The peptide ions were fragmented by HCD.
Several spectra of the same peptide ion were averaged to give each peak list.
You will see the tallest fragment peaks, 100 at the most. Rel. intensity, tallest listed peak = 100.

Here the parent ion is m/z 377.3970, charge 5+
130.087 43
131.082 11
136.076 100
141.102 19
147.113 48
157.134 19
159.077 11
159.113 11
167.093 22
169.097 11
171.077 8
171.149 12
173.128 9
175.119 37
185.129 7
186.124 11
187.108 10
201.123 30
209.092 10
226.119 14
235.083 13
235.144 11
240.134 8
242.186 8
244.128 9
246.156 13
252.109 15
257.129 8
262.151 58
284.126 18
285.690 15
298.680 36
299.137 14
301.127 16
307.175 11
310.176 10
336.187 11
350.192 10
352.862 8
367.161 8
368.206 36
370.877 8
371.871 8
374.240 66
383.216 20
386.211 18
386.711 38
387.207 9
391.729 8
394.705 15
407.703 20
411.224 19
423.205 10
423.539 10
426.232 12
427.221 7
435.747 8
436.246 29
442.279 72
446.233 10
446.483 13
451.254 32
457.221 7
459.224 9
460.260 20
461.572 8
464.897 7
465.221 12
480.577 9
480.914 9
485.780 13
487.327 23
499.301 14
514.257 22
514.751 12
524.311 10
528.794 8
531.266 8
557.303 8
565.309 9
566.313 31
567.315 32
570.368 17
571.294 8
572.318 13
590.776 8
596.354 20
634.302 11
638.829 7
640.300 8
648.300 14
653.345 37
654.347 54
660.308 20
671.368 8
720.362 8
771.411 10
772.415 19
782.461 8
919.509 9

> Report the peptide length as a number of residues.
The peptide is 16 residues long.

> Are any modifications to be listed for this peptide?
Yes, it has carbamidomethylation on H7.

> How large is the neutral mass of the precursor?
Applying (m/z − 1.00728) × 5 yields 1881.949 Da.

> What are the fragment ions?
130.09: y1-17
136.08: Y immonium
147.11: y1
159.11: y3^2
242.19: y2-18
307.18: y9^3
371.87: y10^3
374.24: y4
383.22: y8-17^2
391.73: y8^2
427.22: b4-17
451.25: y9-18^2
460.26: y9^2
480.58: y12^3
480.91: y12^3 13C
487.33: y5
557.30: y10^2
638.83: y11^2
720.36: y12^2
782.46: y8
919.51: y9

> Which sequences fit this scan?
TDKVYYH[Carbamidomethyl]HTGHIGGIK
Posterior probability: 95%

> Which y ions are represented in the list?
y1, y3, y4, y5, y8, y9, y10, y11 and y12.

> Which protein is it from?
Large ribosomal subunit protein uL13 (rplM, P0AA10), residues 70 to 85.

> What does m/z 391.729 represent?
m/z 391.729, ion y8^2, the last 8 residues (TGHIGGIK), charge 2+.